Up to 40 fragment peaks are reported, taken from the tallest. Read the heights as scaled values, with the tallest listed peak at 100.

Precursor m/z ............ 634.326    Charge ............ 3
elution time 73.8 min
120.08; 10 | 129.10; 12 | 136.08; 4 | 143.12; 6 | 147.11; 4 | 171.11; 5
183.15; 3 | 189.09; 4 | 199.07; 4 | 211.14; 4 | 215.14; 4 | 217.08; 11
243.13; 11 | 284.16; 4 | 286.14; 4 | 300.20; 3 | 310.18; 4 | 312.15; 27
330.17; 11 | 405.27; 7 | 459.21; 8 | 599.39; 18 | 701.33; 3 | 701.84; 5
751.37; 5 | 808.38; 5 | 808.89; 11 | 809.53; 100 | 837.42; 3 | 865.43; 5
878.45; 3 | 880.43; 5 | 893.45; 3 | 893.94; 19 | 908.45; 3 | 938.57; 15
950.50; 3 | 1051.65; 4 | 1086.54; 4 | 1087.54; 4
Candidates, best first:
#1 FKDIFQEIFDK[Carbamyl]HYK - very low
Marked peaks: 147.11 y1; 310.18 y2; 880.43 y6; 908.45 b7; 129.10 y1-H2O; 120.08 imm. F; 136.08 imm. Y

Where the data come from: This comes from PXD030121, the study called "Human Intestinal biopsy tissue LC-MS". This sample is of Homo sapiens origin. Proteomic analysis of colon biopsy tissue from ulcerative colitis patients, comparing responders and non-responders to infliximab, and severe versus mild disease without infliximab history. The aim is to identify candidate drug targets and predictors of non-response to infliximab. Recorded for this sample: material: colon biopsy tissue; clinical group: severe ulcerative colitis; treatment: none (no infliximab history). Protease used: trypsin. Instrument and fragmentation method: Orbitrap Exploris 480, HCD.